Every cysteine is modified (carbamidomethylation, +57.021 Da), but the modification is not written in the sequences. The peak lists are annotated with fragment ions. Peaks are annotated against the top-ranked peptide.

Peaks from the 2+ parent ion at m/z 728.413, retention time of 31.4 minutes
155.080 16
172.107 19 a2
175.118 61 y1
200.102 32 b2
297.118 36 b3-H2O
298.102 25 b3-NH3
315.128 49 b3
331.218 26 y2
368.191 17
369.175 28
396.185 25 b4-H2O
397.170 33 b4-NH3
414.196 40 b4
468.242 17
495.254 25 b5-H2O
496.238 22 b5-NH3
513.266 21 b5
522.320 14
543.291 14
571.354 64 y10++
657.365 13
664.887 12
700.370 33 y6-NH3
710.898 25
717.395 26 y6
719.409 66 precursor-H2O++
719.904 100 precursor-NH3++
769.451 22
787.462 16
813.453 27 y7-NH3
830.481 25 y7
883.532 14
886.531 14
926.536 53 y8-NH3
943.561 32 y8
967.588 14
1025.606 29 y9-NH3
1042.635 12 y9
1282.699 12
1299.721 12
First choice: QADVVILSIGERR, confident
Modified residues: none; Theoretical neutral mass: 1454.8205 Da; Intensity explained: 77%; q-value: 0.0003; From protein: Periplasmic beta-glucosidase (Fjoh_1567, A5FJM5); Position in protein: 476-488; Observed mass: 1454.811 Da

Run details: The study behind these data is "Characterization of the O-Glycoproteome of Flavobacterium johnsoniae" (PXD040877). Taxonomy: Flavobacterium johnsoniae UW101. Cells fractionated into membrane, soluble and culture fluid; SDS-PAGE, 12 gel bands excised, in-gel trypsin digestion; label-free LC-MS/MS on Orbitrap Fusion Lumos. The sample: strain: UW101; material: soluble fraction; extract: SDS-PAGE gel bands, trypsin digest. Protein digestion was performed with trypsin. Instrument for these spectra: Orbitrap Fusion Lumos.